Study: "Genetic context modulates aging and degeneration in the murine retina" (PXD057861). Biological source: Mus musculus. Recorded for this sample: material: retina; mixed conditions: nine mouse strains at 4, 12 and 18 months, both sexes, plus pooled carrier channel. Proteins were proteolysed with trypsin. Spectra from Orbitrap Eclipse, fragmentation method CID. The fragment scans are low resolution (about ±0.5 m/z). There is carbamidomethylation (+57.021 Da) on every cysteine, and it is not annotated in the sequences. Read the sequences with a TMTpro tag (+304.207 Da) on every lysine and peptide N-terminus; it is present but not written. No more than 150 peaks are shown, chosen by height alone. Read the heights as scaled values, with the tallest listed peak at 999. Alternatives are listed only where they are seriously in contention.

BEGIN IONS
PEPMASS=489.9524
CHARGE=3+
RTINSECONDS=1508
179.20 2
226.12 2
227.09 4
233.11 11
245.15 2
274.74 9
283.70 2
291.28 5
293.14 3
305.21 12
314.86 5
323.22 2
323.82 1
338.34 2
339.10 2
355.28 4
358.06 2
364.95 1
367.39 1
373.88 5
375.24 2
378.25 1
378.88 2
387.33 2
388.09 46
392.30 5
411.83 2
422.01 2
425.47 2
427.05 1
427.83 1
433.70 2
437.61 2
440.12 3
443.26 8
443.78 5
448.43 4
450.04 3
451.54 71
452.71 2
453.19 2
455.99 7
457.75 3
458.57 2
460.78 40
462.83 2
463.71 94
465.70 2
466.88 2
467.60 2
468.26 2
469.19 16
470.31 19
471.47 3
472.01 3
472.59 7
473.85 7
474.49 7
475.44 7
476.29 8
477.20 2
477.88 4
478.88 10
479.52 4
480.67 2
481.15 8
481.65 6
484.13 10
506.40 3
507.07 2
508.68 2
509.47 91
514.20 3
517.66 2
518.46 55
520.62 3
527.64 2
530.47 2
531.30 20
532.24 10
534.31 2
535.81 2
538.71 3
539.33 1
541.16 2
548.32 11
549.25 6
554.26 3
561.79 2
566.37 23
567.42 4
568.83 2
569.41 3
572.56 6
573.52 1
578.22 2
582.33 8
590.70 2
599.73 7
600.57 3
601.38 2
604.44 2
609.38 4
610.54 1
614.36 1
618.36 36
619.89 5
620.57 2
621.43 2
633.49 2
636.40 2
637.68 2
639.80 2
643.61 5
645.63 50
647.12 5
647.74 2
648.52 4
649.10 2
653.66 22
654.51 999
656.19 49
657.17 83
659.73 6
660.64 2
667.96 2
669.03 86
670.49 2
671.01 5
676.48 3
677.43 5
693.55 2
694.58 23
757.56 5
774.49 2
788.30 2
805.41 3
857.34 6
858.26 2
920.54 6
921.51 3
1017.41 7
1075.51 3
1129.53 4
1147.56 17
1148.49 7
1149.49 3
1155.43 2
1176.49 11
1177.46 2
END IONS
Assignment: SRPEQDK (confidence 0.99)
Calculated monoisotopic mass: 1466.8338 Da | Mass error: +1.0 ppm | Explained intensity: 15% | Backbone bonds with an ion: 5 of 6 | Observed mass: 1466.835 Da | Stretches of unproven order: S1-R2
Fragment ions:
388.09 b(4)²⁺
451.54 y(1)
452.71 y(1) iso1
460.78 y(5)²⁺
509.47 b(6)²⁺
566.37 y(2)
567.42 y(2) iso1
645.63 b(3)
694.58 y(3)